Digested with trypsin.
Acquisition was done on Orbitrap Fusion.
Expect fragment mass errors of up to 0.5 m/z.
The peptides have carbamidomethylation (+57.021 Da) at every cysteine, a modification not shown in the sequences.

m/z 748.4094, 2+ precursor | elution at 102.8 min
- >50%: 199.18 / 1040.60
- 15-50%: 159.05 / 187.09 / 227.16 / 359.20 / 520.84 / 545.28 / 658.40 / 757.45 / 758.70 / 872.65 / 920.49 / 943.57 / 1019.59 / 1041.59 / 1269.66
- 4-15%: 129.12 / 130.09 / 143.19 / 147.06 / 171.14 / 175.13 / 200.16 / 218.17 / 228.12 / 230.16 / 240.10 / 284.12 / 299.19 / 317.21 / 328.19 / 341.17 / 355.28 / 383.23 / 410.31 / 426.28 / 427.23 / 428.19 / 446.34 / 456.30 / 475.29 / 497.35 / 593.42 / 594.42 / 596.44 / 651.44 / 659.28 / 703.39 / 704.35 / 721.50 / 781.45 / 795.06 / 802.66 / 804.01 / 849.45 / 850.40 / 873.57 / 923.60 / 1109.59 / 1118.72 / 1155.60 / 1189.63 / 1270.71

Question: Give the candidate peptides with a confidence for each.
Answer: LINDPADVIADALR (confidence 99%)

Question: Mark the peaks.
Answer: 175.13: y1, 199.18: a2, 227.16: b2, 341.17: b3, 359.20: y3, 456.30: b4, 520.84: y10(2+), 545.28: y5, 596.44: a6, 658.40: y6, 659.28: y6 isotope, 757.45: y7, 943.57: y9, 1040.60: y10, 1041.59: y10 isotope, 1109.59: a11, 1155.60: y11, 1269.66: y12, 1270.71: y12 isotope

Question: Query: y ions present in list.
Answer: y1, y3, y5, y6, y7, y9, y10, y11 and y12.

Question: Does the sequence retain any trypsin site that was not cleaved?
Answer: No, none.